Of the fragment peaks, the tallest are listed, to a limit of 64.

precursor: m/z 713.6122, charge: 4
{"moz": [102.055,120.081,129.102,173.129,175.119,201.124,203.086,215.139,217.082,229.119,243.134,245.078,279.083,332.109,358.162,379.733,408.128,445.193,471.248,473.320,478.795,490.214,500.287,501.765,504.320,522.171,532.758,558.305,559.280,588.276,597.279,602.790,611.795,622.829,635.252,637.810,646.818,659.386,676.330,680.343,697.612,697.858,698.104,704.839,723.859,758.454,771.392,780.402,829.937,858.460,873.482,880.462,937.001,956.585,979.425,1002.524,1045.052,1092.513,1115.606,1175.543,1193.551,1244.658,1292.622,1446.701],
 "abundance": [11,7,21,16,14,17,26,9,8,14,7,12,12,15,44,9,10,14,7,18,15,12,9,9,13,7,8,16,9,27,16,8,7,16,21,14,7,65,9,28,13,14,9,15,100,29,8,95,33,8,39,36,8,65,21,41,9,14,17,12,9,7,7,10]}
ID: M[Oxidation]MENLKSEITVLSDELEDVGEGLKR - moderate, 75% or MM[Oxidation]ENLKSEITVLSDELEDVGEGLKR - very weak, 25%
From protein: Methyl-accepting chemotaxis protein (MMP0413, Q6M058)
Position in protein: 423-447
Organism: Methanococcus maripaludis
Peak assignments for the first candidate: 175.12 = y1 | 473.32 = y4 | 659.39 = y6 | 758.45 = y7 | 379.73 = y7^2 | 873.48 = y8 | 1002.52 = y9 | 501.77 = y9^2 | 1115.61 = y10 | 558.31 = y10^2 | 1244.66 = y11 | 622.83 = y11^2 | 680.34 = y12^2 | 1446.70 = y13 | 723.86 = y13^2 | 780.40 = y14^2 | 829.94 = y15^2 | 880.46 = y16^2 | 937.00 = y17^2 | 1045.05 = y19^2 | 858.46 = y23^3 | 279.08 = b2 | 408.13 = b3 | 522.17 = b4 | 635.25 = b5 | 979.43 = b8 | 490.21 = b8^2 | 1092.51 = b9 | 1193.55 = b10 | 597.28 = b10^2 | 1292.62 = b11 | 646.82 = b11^2 | 771.39 = y14-18^2 | 1175.54 = b10-18 | 588.28 = b10-18^2 | 637.81 = b11-18^2 | 697.61 = prec-64^4 | 173.13 = internal TV-28 | 201.12 = internal TV | 215.14 = internal IT | 217.08 = internal SE | 243.13 = internal EI | 245.08 = internal DE | 332.11 = internal SDE | 445.19 = internal LSDE | 102.06 = E immonium | 697.86 = prec-64^4 iso1 | 698.10 = prec-64^4 iso2
Probable co-eluting peptide: IDELPEILPIFK [z=2] - 229.12 = b2 | 358.16 = b3 | 471.25 = b4 | 504.32 = y4 | 956.59 = y8

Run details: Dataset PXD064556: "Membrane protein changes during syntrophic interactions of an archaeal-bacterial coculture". Species in the dataset: Nitratidesulfovibrio vulgaris str. Hildenborough and Methanococcus maripaludis S2. The proteins had been digested by trypsin. Instrument: Orbitrap Exploris 480 (fragmentation by HCD).